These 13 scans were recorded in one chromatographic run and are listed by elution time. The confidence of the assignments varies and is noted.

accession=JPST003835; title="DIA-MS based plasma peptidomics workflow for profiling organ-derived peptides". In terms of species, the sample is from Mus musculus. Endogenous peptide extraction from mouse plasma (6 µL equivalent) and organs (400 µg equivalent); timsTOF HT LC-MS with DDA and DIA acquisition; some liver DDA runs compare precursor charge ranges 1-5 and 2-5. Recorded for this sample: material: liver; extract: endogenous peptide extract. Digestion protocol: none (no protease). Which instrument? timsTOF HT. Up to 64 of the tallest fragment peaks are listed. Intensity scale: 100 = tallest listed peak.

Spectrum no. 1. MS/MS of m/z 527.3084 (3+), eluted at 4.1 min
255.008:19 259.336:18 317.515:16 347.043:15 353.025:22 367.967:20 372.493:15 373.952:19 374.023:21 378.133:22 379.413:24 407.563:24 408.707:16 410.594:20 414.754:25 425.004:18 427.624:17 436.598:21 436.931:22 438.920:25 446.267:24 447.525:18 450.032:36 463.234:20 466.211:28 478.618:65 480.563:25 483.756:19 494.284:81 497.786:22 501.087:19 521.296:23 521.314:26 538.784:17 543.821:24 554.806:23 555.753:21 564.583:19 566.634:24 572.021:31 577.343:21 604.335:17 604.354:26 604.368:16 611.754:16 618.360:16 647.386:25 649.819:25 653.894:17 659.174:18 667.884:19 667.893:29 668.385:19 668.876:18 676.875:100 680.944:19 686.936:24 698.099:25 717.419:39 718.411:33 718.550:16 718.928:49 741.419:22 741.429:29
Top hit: unknown

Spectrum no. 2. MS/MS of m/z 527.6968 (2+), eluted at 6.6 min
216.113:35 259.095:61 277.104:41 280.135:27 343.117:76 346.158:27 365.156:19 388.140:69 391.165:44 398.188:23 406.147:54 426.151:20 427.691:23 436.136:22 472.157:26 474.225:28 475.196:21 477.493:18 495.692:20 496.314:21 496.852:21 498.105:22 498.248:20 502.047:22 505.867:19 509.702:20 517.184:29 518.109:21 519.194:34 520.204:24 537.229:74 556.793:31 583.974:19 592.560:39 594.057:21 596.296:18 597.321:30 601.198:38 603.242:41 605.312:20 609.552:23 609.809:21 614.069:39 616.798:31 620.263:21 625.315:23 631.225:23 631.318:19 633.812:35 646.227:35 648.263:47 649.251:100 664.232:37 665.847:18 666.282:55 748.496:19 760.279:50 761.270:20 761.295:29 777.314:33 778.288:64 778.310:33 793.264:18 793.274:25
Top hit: no confident match

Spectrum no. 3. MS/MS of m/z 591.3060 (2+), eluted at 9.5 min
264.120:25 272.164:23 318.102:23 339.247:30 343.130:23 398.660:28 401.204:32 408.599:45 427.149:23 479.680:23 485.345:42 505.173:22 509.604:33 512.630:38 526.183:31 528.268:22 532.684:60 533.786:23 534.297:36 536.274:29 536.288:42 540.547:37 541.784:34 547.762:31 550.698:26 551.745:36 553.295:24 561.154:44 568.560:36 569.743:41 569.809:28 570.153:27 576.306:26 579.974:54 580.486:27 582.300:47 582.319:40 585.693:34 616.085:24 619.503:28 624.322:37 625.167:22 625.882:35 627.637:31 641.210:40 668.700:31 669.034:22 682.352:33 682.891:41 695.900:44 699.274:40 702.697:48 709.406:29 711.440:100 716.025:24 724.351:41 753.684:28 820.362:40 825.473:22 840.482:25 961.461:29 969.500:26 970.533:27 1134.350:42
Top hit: DPEEPEPKKI, fair, 75%
Identified fragments: 485.345 = y4; 533.786 = y9 2+; 582.300 = precursor-H2O 2+; 711.440 = y6; 840.482 = y7

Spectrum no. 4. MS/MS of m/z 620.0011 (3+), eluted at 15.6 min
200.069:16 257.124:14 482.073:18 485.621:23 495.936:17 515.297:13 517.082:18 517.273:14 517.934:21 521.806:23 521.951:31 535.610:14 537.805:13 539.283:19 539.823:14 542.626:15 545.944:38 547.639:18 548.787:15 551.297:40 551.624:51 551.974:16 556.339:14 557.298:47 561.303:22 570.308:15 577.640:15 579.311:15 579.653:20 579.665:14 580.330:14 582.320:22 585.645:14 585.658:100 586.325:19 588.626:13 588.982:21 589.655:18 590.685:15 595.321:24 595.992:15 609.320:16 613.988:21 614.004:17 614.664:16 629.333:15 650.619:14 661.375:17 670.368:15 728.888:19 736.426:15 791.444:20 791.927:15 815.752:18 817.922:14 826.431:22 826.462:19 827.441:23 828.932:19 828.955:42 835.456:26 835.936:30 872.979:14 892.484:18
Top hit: NSSIKANAKKPWQDTLG, tentative, 50%
Identified fragments: 521.806 = b10 2+; 613.988 = precursor-H2O 3+; 629.333 = y11 2+; 728.888 = y13 2+; 826.431 = b15-H2O 2+; 828.955 = y15 2+

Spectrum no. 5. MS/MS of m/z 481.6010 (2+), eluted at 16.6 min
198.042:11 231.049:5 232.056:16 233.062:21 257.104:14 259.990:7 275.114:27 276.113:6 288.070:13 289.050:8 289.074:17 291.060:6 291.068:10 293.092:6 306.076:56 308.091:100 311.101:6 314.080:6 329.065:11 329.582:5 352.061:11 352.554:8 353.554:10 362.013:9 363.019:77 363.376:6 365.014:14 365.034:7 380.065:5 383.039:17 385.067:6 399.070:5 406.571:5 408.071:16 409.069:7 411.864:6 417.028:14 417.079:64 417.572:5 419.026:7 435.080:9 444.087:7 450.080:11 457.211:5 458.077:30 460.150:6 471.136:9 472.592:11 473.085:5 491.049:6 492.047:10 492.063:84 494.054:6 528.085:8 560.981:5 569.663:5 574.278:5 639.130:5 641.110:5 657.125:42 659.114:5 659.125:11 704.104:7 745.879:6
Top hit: no confident match

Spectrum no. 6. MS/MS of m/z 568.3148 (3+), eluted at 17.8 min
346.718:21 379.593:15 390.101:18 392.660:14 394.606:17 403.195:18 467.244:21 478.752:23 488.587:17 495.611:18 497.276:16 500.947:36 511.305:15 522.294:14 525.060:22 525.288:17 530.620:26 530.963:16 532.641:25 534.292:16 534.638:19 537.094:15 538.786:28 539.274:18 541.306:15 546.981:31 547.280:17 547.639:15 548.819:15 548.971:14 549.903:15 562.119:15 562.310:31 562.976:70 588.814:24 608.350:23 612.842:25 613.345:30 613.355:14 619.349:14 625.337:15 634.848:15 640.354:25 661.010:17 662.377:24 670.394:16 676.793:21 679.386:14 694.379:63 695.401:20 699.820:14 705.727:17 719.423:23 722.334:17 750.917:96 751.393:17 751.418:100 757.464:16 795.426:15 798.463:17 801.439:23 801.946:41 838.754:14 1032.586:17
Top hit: unassigned

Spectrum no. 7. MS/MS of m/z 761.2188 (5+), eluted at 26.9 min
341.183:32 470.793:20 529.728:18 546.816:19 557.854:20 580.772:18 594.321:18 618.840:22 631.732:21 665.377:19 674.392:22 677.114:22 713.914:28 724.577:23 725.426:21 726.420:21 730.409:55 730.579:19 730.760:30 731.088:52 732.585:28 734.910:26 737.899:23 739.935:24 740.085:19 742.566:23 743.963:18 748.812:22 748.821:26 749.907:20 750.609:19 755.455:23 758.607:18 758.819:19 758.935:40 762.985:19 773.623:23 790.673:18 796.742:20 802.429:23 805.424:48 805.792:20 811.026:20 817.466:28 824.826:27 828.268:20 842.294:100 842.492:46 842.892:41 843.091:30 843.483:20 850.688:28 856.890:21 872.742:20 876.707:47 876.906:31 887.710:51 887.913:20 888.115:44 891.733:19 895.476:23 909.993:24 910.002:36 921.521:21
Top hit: no reliable match

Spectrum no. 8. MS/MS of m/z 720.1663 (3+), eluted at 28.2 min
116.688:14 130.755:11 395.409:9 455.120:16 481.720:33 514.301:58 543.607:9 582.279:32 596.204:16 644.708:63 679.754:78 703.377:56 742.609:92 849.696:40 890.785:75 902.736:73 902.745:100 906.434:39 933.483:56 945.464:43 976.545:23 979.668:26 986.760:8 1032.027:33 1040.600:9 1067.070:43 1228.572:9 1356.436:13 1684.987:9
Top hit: none found

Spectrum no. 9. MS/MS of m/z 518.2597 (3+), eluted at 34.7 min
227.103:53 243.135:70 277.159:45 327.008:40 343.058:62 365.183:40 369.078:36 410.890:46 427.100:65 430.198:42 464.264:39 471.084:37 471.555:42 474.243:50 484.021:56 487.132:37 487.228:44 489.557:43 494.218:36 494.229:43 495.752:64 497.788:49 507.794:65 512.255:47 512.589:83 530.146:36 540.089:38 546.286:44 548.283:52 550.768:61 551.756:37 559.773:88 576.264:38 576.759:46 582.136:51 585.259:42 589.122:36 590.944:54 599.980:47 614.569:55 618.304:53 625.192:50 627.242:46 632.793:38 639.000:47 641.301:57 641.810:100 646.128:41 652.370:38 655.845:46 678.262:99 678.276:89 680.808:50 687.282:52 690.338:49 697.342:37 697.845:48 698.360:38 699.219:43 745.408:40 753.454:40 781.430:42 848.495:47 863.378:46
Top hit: no peptide assigned

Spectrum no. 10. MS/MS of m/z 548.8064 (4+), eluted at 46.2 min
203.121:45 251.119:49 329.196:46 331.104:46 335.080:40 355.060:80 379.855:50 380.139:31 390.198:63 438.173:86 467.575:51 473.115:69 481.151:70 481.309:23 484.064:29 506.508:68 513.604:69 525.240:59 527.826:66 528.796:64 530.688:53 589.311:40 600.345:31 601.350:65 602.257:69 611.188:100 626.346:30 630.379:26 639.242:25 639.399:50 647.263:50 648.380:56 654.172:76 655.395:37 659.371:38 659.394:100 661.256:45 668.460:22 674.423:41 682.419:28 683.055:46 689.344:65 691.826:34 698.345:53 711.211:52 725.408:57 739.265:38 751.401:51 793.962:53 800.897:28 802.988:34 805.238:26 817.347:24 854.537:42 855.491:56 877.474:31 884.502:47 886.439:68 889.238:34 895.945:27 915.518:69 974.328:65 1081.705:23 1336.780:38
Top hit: no confident match

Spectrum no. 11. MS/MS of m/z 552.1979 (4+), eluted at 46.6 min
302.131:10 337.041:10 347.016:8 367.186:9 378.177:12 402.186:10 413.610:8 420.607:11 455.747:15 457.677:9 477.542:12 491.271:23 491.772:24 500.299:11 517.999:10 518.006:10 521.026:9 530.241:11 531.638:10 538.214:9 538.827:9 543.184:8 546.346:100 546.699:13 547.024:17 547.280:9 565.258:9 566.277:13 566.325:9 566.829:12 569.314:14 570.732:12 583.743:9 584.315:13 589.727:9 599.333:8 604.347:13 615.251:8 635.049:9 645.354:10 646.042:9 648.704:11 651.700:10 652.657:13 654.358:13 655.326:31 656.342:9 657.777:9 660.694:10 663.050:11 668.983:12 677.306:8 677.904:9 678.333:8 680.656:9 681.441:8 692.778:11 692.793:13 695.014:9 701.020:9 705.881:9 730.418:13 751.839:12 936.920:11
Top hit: no reliable match

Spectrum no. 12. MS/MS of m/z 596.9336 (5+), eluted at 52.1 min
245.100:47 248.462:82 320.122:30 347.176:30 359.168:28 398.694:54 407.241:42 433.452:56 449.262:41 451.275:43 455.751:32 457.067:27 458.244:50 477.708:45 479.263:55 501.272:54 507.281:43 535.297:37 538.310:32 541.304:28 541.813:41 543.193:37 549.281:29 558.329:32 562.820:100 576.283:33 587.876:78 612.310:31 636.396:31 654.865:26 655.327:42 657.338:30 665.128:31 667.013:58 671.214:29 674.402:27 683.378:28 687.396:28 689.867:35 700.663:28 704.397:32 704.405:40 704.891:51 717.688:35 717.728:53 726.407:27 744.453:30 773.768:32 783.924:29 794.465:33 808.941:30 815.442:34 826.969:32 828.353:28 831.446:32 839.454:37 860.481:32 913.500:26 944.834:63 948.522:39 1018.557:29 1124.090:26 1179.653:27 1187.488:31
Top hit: PGMKKIKLDTPEEIARWREERRKN, tentative, 50% / RNERKFSEKEKKIKHEHKSEREK, speculative, 5%
More than one sequence is compatible with the scan.
Identified fragments under the best match: 657.338 = y15 3+; 831.446 = y6

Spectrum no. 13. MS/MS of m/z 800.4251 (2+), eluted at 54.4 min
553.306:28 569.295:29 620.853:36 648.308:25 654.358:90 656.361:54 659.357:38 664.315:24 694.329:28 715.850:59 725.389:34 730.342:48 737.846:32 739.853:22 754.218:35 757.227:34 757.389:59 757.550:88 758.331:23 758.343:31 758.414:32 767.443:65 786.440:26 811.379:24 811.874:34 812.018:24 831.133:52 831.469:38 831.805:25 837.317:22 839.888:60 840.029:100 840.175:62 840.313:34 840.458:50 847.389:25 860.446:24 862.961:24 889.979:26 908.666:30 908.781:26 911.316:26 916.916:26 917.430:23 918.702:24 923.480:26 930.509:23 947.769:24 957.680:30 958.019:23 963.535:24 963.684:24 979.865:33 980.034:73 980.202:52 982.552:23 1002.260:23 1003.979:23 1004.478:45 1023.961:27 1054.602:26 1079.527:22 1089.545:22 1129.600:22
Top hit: no peptide assigned